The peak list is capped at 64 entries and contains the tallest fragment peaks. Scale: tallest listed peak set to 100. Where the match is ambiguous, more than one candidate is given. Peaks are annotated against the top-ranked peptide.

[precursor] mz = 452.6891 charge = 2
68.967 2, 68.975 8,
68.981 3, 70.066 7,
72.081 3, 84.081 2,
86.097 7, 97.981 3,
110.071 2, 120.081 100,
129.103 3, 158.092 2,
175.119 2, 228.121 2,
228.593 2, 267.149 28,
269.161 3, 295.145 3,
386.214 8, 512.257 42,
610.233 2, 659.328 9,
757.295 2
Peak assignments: {"y1": 175.119, "y3": 386.214, "y5": 610.233, "y6": 757.295, "b2": 295.145, "y1-NH3": 158.092, "y4-H3PO4 2+": 228.121, "y5-H3PO4": 512.257, "y6-H3PO4": 659.328, "a2": 267.149, "Imm-P": 70.066, "Imm-F": 120.081}
Rank 1: FFGS[Phospho]PNR
Chance of being right: 0.99
Mods: phosphorylation on S4
Formula: C38H54N11O13P
Error: -0.4 ppm
Share of listed intensity explained: 85%
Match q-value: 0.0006
Organism: Caenorhabditis elegans
Order taken from the database: G3-S4, P5-N6

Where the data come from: Sample: Caenorhabditis elegans. Proteins were subjected to digestion with trypsin. For these measurements the instrument was Q Exactive HF and fragmentation was done by HCD.